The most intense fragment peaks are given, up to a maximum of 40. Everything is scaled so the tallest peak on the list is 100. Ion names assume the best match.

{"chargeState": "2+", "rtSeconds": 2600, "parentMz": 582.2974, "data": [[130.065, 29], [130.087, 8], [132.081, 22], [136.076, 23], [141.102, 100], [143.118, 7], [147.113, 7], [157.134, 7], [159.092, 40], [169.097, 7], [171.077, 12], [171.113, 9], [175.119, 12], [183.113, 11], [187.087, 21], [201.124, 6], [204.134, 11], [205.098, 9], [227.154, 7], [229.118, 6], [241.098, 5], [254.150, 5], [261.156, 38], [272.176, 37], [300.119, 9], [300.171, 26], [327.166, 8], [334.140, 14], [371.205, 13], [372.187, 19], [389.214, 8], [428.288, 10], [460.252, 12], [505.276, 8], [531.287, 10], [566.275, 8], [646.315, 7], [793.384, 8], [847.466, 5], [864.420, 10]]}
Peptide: unidentified

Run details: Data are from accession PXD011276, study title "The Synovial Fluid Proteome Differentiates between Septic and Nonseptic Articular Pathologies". Derived from Equus caballus. Protein cleavage by trypsin. The spectra were recorded on Q Exactive.